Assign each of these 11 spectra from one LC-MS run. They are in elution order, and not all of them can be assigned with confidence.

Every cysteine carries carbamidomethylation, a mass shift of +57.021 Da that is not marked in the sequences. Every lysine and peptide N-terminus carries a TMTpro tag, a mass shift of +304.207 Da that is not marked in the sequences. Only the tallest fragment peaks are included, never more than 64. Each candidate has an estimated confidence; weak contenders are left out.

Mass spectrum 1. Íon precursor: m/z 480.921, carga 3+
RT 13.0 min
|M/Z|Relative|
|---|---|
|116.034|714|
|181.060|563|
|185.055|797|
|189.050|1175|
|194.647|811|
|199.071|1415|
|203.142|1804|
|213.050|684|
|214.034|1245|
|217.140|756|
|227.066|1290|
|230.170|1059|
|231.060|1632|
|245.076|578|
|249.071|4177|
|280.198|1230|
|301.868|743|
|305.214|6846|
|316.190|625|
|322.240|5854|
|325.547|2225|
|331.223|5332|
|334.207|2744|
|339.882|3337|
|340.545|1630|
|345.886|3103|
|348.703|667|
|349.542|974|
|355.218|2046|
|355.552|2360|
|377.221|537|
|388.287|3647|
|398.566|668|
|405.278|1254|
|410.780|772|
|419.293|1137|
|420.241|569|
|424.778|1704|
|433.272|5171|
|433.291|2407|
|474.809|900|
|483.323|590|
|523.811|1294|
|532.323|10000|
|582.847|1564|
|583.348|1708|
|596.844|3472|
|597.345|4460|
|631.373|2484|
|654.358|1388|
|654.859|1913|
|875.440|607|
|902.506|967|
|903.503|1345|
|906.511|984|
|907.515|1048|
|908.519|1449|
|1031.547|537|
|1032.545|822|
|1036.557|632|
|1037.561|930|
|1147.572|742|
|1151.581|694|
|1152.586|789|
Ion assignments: 249.071 [y2], 433.272 [b1], 433.291 [b2++], 474.809 [b3++], 532.323 [b4++], 596.844 [b5++], 654.358 [b6++], 116.034 [y1-H2O], 231.060 [y2-H2O], 424.778 [b2-NH3++], 523.811 [b4-NH3++], 405.278 [a1], 631.373 [internal KT[-18.0106]D], 305.214 [whole tag], 597.345 [b5++ isotope], 654.859 [b6++ isotope]
Potential peptides:
- QKT[-18.0106]DEDD (prob. 0.90)
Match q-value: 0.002
From protein: Prothymosin alpha (PTMA, P06454)
Position in protein: 105-111
Observed mass: 1439.741 Da

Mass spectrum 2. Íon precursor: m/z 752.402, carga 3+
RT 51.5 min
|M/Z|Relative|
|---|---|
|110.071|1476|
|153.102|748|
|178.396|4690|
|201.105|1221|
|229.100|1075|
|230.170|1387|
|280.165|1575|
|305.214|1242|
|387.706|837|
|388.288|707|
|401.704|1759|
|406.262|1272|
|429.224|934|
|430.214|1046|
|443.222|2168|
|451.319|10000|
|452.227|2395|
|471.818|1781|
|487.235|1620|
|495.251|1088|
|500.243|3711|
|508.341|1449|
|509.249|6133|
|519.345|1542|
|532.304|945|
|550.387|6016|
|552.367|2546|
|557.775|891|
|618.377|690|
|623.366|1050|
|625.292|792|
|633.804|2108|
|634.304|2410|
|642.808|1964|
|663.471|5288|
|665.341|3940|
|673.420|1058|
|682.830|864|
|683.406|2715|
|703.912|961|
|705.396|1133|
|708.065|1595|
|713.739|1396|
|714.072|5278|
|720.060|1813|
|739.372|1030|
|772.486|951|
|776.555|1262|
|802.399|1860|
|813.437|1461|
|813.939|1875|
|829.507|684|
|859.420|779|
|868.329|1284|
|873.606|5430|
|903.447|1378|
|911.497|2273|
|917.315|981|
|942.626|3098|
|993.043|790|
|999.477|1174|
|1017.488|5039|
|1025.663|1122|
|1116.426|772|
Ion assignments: 451.319 [y1], 550.387 [y2], 663.471 [y3], 776.555 [y4], 873.606 [y5], 406.262 [b1], 665.341 [b4], 802.399 [b5], 401.704 [b5++], 903.447 [b6], 452.227 [b6++], 1017.488 [b7], 509.249 [b7++], 557.775 [b8++], 942.626 [y6-H3PO4], 471.818 [y6-H3PO4++], 532.304 [b3-H2O], 443.222 [b6-H2O++], 999.477 [b7-H2O], 500.243 [b7-H2O++], 642.808 [b10-H3PO4++], 110.071 [Imm-H], 305.214 [whole tag]
Potential peptides:
- TGSDHTNPTS[+79.9663]PLLVK (prob. 0.98)
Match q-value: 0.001
From protein: RalBP1-associated Eps domain-containing protein 1 (REPS1, Q96D71)
Position in protein: 473-487
Observed mass: 2254.184 Da

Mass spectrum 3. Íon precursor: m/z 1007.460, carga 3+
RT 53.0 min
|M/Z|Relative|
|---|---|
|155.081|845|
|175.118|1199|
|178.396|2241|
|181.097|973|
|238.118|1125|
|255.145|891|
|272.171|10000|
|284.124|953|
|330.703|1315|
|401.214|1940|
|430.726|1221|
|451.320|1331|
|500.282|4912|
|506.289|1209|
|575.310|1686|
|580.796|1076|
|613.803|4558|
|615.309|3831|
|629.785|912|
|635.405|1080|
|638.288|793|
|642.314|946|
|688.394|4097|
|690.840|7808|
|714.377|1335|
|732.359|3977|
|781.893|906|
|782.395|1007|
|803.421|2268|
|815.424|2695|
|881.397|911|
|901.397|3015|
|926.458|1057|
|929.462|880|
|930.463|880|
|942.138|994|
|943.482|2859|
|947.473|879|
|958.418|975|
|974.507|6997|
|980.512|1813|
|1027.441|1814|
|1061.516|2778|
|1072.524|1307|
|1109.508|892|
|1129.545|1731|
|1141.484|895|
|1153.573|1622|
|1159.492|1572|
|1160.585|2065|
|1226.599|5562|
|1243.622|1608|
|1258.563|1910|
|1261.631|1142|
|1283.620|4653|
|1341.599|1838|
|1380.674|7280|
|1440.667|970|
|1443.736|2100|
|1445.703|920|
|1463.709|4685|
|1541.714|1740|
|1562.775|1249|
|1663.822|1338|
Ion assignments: 175.118 [y1], 272.171 [y2], 401.214 [y3], 500.282 [y4], 615.309 [y5], 714.377 [y6], 815.424 [y7], 943.482 [y8], 1072.524 [y9], 1129.545 [y10], 1226.599 [y11], 613.803 [y11++], 1283.620 [y12], 642.314 [y12++], 1380.674 [y13], 690.840 [y13++], 881.397 [y16++], 506.289 [b2], 901.397 [b5], 958.418 [b6], 1159.492 [b8], 1258.563 [b9], 255.145 [y2-NH3], 926.458 [y8-NH3], 1463.709 [y14-H3PO4], 732.359 [y14-H3PO4++], 1562.775 [y15-H3PO4], 781.893 [y15-H3PO4++], 1663.822 [y16-H3PO4], 575.310 [b3-H3PO4], 688.394 [b4-H3PO4], 803.421 [b5-H3PO4], 947.473 [b7-H3PO4], 1027.441 [b7-H2O], 1061.516 [b8-H3PO4], 1141.484 [b8-H2O], 1160.585 [b9-H3PO4], 1261.631 [b10-H3PO4], 1341.599 [b10-H2O], 1440.667 [b11-H2O], 1541.714 [b12-H3PO4], 155.081 [internal PG], 284.124 [internal PGE], 782.395 [y15-H3PO4++ isotope]
Potential peptides:
- SNS[+79.9663]IDGSNVTVT[+79.9663]PGPGEQTVDVEPR as its M+1 isotope (prob. 0.90)
- S[+79.9663]NSIDGSNVTVT[+79.9663]PGPGEQTVDVEPR as its M+1 isotope (prob. 0.10)
Positional isomers that this scan does not fully resolve.
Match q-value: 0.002
From protein: Transcriptional-regulating factor 1 (TRERF1, Q96PN7)
Position in protein: 756-780
Observed mass: 3019.358 Da (M+1 peak)

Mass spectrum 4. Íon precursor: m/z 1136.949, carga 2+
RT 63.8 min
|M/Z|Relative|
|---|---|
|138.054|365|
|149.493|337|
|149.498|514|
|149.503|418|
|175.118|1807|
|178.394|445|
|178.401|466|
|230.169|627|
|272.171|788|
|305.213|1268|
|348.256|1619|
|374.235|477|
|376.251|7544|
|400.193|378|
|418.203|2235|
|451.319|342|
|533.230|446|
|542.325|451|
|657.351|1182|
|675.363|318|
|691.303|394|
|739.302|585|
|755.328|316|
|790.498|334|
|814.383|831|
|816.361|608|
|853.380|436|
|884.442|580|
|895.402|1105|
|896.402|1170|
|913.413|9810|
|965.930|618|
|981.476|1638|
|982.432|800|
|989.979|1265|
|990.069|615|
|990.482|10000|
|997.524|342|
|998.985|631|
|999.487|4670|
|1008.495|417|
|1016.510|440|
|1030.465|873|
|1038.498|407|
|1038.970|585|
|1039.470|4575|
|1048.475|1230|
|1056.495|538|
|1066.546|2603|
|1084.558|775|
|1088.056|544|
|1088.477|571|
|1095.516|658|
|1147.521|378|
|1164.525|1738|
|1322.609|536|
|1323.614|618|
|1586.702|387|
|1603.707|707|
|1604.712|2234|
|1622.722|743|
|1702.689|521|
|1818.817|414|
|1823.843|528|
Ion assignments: 175.118 [y1], 418.203 [y3], 533.230 [y4], 816.361 [y6], 376.251 [b1], 755.328 [b4], 400.193 [y3-H2O], 542.325 [b3-H3PO4], 657.351 [b4-H3PO4], 348.256 [a1], 739.302 [internal PPWDQD], 305.213 [whole tag]
Potential peptides:
- APS[+79.9663]DTGS[+79.9663]LS[+79.9663]PPWDQDR (prob. 0.70)
- APS[+79.9663]DT[+79.9663]GSLS[+79.9663]PPWDQDR (prob. 0.20)
- APSDT[+79.9663]GS[+79.9663]LS[+79.9663]PPWDQDR (prob. 0.05)
Positional isomers that this scan does not fully resolve.
From protein: Melanoma inhibitory activity protein 2 (MIA2, Q96PC5)
Position in protein: 1196-1211
Observed mass: 2271.883 Da

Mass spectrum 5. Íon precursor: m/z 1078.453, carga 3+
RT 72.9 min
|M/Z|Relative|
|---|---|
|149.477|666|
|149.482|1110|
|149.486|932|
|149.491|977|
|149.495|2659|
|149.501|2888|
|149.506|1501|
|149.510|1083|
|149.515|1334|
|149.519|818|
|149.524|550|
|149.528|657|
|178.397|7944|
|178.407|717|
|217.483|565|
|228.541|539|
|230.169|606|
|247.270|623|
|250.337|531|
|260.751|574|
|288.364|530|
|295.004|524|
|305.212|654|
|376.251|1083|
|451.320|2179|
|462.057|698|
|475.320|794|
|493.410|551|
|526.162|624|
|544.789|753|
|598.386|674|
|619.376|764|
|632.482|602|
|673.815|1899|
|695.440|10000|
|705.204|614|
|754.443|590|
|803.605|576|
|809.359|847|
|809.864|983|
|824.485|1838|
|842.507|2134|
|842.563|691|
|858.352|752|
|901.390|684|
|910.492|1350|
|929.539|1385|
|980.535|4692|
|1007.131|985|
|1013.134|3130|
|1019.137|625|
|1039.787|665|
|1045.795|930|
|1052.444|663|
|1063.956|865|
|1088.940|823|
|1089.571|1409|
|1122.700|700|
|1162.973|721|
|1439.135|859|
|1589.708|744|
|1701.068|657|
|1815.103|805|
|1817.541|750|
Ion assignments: 451.320 [y1], 598.386 [y2], 695.440 [y3], 842.507 [y4], 929.539 [y5], 1089.571 [y6], 376.251 [b1], 475.320 [b2], 619.376 [b4], 910.492 [b6], 673.815 [b10-H3PO4++], 858.352 [b13-H3PO4++], 305.212 [whole tag]
Potential peptides:
- AVSGYQS[+79.9663]HDDS[+79.9663]SDNSECSFPFK as its M+1 isotope (prob. 0.45)
- AVSGYQS[+79.9663]HDDSS[+79.9663]DNSECSFPFK as its M+1 isotope (prob. 0.40)
- AVSGYQS[+79.9663]HDDSSDNS[+79.9663]ECSFPFK as its M+1 isotope (prob. 0.10)
Positional isomers that this scan does not fully resolve.
From protein: Zinc finger MYM-type protein 2 (ZMYM2, Q9UBW7)
Position in protein: 1050-1071
Observed mass: 3232.337 Da (M+1 peak)

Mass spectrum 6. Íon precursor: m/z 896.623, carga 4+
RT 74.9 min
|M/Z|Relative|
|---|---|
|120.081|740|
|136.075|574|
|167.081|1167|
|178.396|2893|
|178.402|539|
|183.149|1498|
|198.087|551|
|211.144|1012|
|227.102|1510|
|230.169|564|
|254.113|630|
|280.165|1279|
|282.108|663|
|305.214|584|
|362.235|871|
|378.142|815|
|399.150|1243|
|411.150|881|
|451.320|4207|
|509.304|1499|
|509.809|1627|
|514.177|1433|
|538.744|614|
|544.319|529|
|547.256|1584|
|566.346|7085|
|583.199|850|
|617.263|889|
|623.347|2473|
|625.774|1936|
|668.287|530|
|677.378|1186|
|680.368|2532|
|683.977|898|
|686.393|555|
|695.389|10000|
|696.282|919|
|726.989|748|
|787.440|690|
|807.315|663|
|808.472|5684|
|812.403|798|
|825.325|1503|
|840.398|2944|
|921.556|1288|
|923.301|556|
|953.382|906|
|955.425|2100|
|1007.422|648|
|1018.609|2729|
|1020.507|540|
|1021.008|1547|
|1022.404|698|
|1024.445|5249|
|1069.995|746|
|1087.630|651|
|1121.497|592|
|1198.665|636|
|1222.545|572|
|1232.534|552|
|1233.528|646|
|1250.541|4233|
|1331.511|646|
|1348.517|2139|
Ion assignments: 451.320 [y1], 566.346 [y2], 695.389 [y3], 808.472 [y4], 921.556 [y5], 1018.609 [y6], 509.809 [y6++], 362.235 [b1], 509.304 [b2], 623.347 [b3], 680.368 [b4], 840.398 [b5], 955.425 [b6], 1348.517 [b9], 677.378 [y3-H2O], 1087.630 [y7-H3PO4], 544.319 [y7-H3PO4++], 1024.445 [b7-H3PO4], 1121.497 [b8-H3PO4], 1250.541 [b9-H3PO4], 812.403 [a5], 183.149 [internal PL-CO], 211.144 [internal PL], 227.102 [internal PE], 378.142 [internal S[+79.9663]PL], 399.150 [internal EPDG], 514.177 [internal PDGED], 120.081 [Imm-F], 305.214 [whole tag]
Potential peptides:
- GFNGCDS[+79.9663]PEPDGEDS[+79.9663]LEQS[+79.9663]PLLEDK (prob. 0.98)
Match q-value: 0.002
From protein: Myocyte-specific enhancer factor 2D (MEF2D, Q14814)
Position in protein: 92-116
Observed mass: 3582.463 Da

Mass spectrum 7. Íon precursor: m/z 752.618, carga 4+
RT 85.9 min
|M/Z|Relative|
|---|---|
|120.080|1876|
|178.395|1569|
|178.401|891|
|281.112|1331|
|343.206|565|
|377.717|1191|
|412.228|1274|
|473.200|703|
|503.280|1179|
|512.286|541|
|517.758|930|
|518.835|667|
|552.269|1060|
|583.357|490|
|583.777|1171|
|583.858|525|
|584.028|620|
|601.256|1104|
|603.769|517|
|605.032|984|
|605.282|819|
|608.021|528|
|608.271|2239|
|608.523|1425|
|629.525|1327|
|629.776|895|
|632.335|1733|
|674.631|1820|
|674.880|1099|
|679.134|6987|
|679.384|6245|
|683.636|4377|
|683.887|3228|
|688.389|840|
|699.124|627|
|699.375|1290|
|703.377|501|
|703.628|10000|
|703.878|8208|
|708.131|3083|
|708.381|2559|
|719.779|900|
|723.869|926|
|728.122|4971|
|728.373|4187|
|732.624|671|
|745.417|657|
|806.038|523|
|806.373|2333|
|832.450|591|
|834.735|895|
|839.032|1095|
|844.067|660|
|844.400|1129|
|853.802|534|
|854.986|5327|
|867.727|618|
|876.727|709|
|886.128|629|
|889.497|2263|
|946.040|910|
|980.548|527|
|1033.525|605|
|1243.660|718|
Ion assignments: 632.335 [y6], 745.417 [y7], 832.450 [y8], 1033.525 [y10], 1243.660 [y12], 854.986 [y16++], 889.497 [y17-H3PO4++], 946.040 [y18-H3PO4++], 377.717 [b4-H3PO4++], 517.758 [b6-H3PO4++], 601.256 [b7-H3PO4++], 728.122 [precursor-H3PO4++++], 728.373 [precursor-H3PO4++++ isotope]
Potential peptides:
- S[+79.9663]RHSS[+79.9663]IS[+79.9663]PVRLPLNSSLGAELSR (prob. 0.45)
- SRHS[+79.9663]S[+79.9663]IS[+79.9663]PVRLPLNSSLGAELSR (prob. 0.40)
Positional isomers that this scan does not fully resolve.
From protein: Cyclin-dependent kinase 12 (CDK12, Q9NYV4)
Position in protein: 379-401
Observed mass: 3006.443 Da

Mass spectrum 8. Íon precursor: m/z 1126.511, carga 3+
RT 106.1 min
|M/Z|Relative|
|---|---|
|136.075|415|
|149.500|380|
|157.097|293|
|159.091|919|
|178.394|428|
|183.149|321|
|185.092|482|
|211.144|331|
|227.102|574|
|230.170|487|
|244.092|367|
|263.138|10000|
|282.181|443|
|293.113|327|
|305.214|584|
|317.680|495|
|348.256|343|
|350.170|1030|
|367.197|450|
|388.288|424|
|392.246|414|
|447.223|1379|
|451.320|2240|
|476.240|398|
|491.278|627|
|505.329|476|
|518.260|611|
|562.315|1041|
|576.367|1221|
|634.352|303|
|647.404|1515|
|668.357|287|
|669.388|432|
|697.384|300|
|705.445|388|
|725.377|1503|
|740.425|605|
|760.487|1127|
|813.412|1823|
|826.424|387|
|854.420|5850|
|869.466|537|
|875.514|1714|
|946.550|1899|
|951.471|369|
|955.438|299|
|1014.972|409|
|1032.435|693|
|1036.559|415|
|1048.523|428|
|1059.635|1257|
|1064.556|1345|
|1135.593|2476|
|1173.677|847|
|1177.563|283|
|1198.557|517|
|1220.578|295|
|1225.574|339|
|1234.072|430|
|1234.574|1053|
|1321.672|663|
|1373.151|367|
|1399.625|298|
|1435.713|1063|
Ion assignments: 263.138 [y2], 350.170 [y3], 447.223 [y4], 518.260 [y5], 813.412 [y8], 491.278 [b2], 562.315 [b3], 725.377 [b4], 854.420 [b5], 951.471 [b6], 1064.556 [b7], 1135.593 [b8], 1321.672 [b9], 1435.713 [b10], 1198.557 [b20-H3PO4++], 1234.072 [b21-H3PO4++], 697.384 [a4], 826.424 [a5], 1036.559 [a7], 157.097 [internal PS-CO], 183.149 [internal PL-CO], 185.092 [internal PS], 211.144 [internal PL], 227.102 [internal EP], 282.181 [internal PLA], 293.113 [internal YE], 367.197 [internal APPT], 136.075 [Imm-Y], 159.091 [Imm-W], 305.214 [whole tag], 1234.574 [b21-H3PO4++ isotope]
Potential peptides:
- GEAYEPLAWNPEES[+79.9663]TGGPHSAPPTAPSPF (prob. 0.45)
- GEAYEPLAWNPEESTGGPHS[+79.9663]APPTAPSPF (prob. 0.35)
- GEAYEPLAWNPEEST[+79.9663]GGPHSAPPTAPSPF (prob. 0.20)
Positional isomers that this scan does not fully resolve.
From protein: Tumor necrosis factor alpha-induced protein 3 (TNFAIP3, P21580)
Position in protein: 440-468
Observed mass: 3376.511 Da

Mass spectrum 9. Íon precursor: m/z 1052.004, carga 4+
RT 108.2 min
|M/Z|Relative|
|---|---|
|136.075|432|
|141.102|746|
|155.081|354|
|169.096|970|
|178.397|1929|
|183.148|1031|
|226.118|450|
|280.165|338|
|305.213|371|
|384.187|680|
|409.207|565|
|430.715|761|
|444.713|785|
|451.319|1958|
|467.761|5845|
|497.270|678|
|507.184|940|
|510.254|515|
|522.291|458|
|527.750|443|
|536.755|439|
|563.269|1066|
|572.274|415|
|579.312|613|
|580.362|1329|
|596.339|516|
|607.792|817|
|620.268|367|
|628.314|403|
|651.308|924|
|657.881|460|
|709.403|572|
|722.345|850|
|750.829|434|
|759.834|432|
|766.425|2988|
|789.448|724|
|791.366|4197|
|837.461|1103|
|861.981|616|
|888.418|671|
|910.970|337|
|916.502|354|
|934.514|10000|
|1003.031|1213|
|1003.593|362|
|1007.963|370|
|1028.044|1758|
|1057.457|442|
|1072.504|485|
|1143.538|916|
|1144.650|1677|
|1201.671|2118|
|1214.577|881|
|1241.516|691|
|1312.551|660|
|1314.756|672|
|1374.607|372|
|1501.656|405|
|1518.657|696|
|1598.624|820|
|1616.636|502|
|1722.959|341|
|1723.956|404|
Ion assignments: 451.319 [y1], 580.362 [y2], 709.403 [y3], 766.425 [y4], 837.461 [y5], 934.514 [y6], 467.761 [y6++], 1144.650 [y8], 1201.671 [y9], 1314.756 [y10], 657.881 [y10++], 910.970 [y14++], 651.308 [b3], 722.345 [b4], 1241.516 [b9], 1312.551 [b10], 1616.636 [b13], 916.502 [y6-H2O], 1722.959 [y14-H3PO4], 861.981 [y14-H3PO4++], 791.366 [b5-H3PO4], 888.418 [b6-H3PO4], 1072.504 [b8-H3PO4], 1143.538 [b9-H3PO4], 1214.577 [b10-H3PO4], 1374.607 [b11-H3PO4], 1518.657 [b13-H3PO4], 1598.624 [b13-H2O], 141.102 [internal PA-CO], 155.081 [internal GP], 169.096 [internal PA], 226.118 [internal PAG], 384.187 [internal PASQ], 497.270 [internal PASQL], 507.184 [internal PS[+79.9663]LE], 596.339 [internal PASQLV], 620.268 [internal PS[+79.9663]LEL], 305.213 [whole tag], 1723.956 [y14-H3PO4 isotope]
Potential peptides:
- CGEAS[+79.9663]PPSAACGSPASQLVATPS[+79.9663]LELGPIPAGEEK as its M+1 isotope (prob. 0.90)
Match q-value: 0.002
From protein: Microtubule-associated protein 1S (MAP1S, Q66K74)
Position in protein: 588-622
Observed mass: 4203.987 Da (M+1 peak)

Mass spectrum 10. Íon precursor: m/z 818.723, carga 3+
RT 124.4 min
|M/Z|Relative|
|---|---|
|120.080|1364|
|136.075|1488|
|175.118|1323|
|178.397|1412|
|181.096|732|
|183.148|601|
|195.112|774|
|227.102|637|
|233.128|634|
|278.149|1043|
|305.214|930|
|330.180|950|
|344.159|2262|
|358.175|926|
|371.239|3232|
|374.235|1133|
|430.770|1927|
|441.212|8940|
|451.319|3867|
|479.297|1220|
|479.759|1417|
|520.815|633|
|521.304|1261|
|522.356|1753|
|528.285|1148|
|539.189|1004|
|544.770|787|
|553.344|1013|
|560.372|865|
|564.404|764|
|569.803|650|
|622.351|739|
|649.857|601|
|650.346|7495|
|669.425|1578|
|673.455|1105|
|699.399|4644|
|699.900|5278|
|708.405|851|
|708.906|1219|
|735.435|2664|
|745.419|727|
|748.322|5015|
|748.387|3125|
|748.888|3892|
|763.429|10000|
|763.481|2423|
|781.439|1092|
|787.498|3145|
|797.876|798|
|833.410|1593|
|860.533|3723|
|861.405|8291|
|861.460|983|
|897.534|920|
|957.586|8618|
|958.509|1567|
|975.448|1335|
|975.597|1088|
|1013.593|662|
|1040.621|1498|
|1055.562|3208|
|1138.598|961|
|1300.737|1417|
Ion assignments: 175.118 [y1], 371.239 [y3], 861.460 [y7], 958.509 [y8], 479.759 [y8++], 1055.562 [y9], 528.285 [y9++], 748.322 [b3], 861.405 [b4], 553.344 [y5-H3PO4], 763.481 [y7-H3PO4], 860.533 [y8-H3PO4], 430.770 [y8-H3PO4++], 957.586 [y9-H3PO4], 479.297 [y9-H3PO4++], 1138.598 [y10-H3PO4], 569.803 [y10-H3PO4++], 748.387 [y13-H3PO4++], 521.304 [b2-H3PO4], 650.346 [b3-H3PO4], 763.429 [b4-H3PO4], 833.410 [a4], 195.112 [internal PP], 358.175 [internal PPY], 539.189 [internal PPYT[+79.9663]], 120.080 [Imm-F], 136.075 [Imm-Y], 305.214 [whole tag], 748.888 [y13-H3PO4++ isotope]
Potential peptides:
- S[+79.9663]FELPPYT[+79.9663]PPPILS[+79.9663]PVR (prob. 0.99)
From protein: Mitotic deacetylase-associated SANT domain protein (MIDEAS, Q6PJG2)
Position in protein: 648-664
Observed mass: 2453.147 Da

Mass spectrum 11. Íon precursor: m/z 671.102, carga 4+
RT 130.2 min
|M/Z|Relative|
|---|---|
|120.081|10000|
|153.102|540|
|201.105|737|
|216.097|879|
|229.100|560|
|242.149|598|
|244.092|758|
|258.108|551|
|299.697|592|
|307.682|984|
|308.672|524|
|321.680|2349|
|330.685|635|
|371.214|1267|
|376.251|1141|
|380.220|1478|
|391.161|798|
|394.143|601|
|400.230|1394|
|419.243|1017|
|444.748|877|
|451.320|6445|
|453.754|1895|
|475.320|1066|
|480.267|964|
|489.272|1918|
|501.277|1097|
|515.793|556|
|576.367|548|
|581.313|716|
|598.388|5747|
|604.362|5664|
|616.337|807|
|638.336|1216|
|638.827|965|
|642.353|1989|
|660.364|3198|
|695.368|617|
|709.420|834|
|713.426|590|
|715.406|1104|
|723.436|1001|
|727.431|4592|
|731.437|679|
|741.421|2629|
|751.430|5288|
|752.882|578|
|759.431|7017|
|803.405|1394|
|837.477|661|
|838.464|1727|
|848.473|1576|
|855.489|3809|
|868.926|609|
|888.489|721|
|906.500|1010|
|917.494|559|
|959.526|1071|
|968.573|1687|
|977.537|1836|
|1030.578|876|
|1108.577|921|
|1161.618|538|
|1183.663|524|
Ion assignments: 451.320 [y1], 598.388 [y2], 299.697 [y2++], 727.431 [y3], 855.489 [y4], 968.573 [y5], 1183.663 [y7], 376.251 [b1], 660.364 [b4], 759.431 [b5], 906.500 [b6], 977.537 [b7], 1108.577 [b8], 709.420 [y3-H2O], 837.477 [y4-H2O], 838.464 [y4-NH3], 419.243 [y4-H2O++], 642.353 [b4-H2O], 741.421 [b5-H2O], 888.489 [b6-H2O], 959.526 [b7-H2O], 731.437 [a5], 216.097 [internal QS], 242.149 [internal QI], 244.092 [internal DQ], 258.108 [internal QE], 391.161 [internal FDQ], 394.143 [internal MFD], 120.081 [Imm-F]
Potential peptides:
- ATS[-18.0106]NVFAMFDQSQIQEFK (prob. 0.65)
- AT[-18.0106]SNVFAMFDQSQIQEFK (prob. 0.25)
Positional isomers that this scan does not fully resolve.
Observed mass: 2680.379 Da

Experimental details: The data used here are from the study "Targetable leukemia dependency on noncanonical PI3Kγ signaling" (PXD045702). The sample analysed here came from Homo sapiens. The study examines the dependency of acute leukemia cells on noncanonical PI3Kγ signaling, including PAK1 as a substrate, and the effects of the PI3Kγ inhibitor eganelisib. These runs are two injections of one TMTpro-18plex multiplexed phosphopeptide-enriched sample, so the conditions are mixed within each run. Sample details: extract: phosphopeptide enrichment (Fe-NTA). Proteolysis was carried out with trypsin. Data were collected with HCD fragmentation on Orbitrap Fusion Lumos.